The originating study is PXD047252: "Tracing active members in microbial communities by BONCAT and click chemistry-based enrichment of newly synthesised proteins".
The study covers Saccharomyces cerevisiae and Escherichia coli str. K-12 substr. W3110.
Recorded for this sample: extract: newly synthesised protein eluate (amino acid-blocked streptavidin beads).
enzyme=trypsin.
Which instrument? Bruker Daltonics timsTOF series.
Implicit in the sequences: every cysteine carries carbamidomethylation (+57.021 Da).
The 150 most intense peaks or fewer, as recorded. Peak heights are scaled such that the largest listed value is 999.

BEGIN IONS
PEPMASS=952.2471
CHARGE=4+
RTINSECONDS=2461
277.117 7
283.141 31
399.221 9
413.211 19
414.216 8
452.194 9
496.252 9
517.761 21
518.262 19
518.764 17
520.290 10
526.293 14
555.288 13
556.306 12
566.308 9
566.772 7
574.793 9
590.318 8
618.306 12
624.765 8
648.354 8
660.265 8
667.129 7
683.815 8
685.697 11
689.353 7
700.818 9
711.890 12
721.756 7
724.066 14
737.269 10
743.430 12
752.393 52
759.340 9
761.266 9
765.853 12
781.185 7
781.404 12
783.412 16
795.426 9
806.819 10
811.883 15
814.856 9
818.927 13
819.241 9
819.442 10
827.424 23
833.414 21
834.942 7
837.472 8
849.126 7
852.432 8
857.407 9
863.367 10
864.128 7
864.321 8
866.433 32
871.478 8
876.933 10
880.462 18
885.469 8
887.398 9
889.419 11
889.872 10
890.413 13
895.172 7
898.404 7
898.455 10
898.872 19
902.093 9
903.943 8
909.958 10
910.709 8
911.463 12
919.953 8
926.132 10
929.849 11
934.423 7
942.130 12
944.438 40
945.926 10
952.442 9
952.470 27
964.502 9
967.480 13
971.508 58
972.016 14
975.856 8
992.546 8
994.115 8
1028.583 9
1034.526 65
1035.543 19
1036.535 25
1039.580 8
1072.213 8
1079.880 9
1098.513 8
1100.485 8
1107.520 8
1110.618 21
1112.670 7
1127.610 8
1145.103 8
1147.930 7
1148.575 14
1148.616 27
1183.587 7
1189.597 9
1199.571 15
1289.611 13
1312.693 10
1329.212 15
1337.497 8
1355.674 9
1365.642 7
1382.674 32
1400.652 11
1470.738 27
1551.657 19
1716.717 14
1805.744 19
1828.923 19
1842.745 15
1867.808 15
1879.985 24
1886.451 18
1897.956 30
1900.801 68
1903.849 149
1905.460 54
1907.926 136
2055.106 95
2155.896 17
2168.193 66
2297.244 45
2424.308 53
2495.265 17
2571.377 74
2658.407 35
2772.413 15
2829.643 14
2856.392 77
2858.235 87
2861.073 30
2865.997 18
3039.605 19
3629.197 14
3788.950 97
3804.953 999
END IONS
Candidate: GAIQKAEEIVASNPEKYLLLQQFSNPANPEIHEK
Conf.: probable
Calculated mass: 3804.9687 Da
Intensity explained: 23%
Cleavages seen: 18 of 33
Source protein: Cysteine synthase A (cysK, P0ABK6)
Location: 122-155
Residues whose order the peaks leave open: G1-A6, I9-V10, S12-N13, P14-Y17, P26-A27, P29-E30, H32-K34
Peak identities: y3+ +HEK at 413.21, y4+ +I at 526.29, y6+ +PE at 752.39, y7+ +N at 866.43, y9+ +PA at 1034.53, y9++ at 517.76, y10+ +N at 1148.58, y10++ at 574.79, y11++ +S at 618.31, y12+ +F at 1382.67, y21+ at 2495.27, y28+++ at 1079.88, b8+ at 827.42, b10+ +IV at 1039.58, b10++ at 520.29, b11+ +A at 1110.62, b17+ at 1828.92, b18++ +L at 971.51, b19+ +L at 2055.11, b19+++ at 685.70, b20+ +L at 2168.19, b21++ +Q at 1148.62, b22+ +Q at 2424.31, b23+ +F at 2571.38, b24+ +S at 2658.41, b25+ +N at 2772.41, y12-NH3+ at 1365.64, b12-H2O++ at 590.32, int(NPA) at 283.14, int(PEKY) at 518.26, y3+ M+1 at 414.22, b18++ M+1 at 972.02